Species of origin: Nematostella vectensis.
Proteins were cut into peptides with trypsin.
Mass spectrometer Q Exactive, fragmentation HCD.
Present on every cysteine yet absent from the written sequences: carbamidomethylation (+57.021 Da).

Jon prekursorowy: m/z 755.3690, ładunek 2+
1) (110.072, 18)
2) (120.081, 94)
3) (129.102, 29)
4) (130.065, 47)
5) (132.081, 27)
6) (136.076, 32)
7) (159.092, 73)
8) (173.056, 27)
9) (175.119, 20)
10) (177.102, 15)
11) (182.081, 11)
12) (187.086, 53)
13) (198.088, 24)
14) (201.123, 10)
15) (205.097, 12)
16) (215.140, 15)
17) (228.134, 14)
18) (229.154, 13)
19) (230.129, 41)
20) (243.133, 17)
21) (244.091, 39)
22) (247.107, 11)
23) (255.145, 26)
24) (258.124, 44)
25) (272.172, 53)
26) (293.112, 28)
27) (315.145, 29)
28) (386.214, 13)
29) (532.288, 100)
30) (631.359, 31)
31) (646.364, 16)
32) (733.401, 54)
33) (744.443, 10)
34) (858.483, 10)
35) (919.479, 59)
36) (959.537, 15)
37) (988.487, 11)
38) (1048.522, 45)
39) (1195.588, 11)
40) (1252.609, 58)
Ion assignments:
ion	m/z
imm F	120.081
imm W	159.092
y1	175.119
internal-GF-CO	177.102
internal-SI	201.123
internal-GF	205.097
a2	230.129
y2-NH3	255.145
b2	258.124
y2	272.172
b3	315.145
y3	386.214
y5	646.364
y6	733.401
y7	919.479
y8	1048.522
y9	1195.588
y10	1252.609
First choice: AWGFEWSIFNPR
Estimated confidence: 99%
Alternatives: n/a
Molecular formula: C74H96N18O17
Error: +2.2 ppm
Share of listed intensity explained: 54%
Protein: NADH dehydrogenase [ubiquinone] 1 alpha subcomplex subunit 9, mitochondrial (NEMVEDRAFT_v1g246453, A7SNV3)
Location: 295-306
Species: Nematostella vectensis
Termini: one end was not made by the enzyme
Order taken from the database: A1-W2, I8-F9